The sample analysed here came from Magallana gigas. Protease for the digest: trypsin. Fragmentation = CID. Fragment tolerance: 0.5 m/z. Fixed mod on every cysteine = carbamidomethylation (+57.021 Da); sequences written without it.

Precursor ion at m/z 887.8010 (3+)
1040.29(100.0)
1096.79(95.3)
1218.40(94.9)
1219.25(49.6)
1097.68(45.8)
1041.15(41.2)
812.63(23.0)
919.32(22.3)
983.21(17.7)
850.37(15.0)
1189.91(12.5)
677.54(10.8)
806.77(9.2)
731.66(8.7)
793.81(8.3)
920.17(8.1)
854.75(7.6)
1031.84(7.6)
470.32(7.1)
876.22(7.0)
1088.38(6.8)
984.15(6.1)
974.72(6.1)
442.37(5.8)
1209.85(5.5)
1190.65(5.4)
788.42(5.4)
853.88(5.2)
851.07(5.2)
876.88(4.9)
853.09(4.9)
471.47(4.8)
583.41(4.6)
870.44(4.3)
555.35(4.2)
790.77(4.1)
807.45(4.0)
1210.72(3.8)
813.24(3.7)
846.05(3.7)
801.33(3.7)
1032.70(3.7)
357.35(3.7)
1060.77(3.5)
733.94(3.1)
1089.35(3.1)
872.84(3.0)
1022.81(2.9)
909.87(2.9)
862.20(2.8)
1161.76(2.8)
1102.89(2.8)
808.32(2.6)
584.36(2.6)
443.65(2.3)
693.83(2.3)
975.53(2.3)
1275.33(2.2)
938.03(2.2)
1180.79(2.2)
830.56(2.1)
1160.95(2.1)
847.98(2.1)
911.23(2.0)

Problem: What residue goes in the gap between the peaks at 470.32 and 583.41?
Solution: With a residue mass of 113.08, leucine or isoleucine (L/I) matches the gap of 113.09.

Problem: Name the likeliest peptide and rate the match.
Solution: LLGWLNQEQLISEQFSEETLKR - firm, 99%

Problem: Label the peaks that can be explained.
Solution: y11++ at 677.54, y12++ at 733.94, y15++ at 919.32, y16++ at 983.21, y17++ at 1040.29, y18++ at 1096.79, y18+++ at 731.66, y19++ at 1189.91, y19+++ at 793.81, y20++ at 1218.40, y20+++ at 812.63, y21+++ at 850.37, b4+ at 470.32, b5+ at 583.41, b7-H2O+ at 807.45, y20-H2O+++ or y20-NH3+++ at 806.77, b7-H2O+ isotope at 808.32

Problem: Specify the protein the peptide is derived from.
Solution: Small ribosomal subunit protein mS26 (A0A8W8IL67), residues 139 to 160; number of other genes with the same peptide: 1.

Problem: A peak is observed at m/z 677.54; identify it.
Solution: m/z 677.54 is labelled y11++, which refers to the last 11 residues (SEQFSEETLKR), charge 2+.

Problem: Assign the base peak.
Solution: m/z 1040.29 corresponds to y17++, i.e. the last 17 residues (NQEQLISEQFSEETLKR), charge 2+.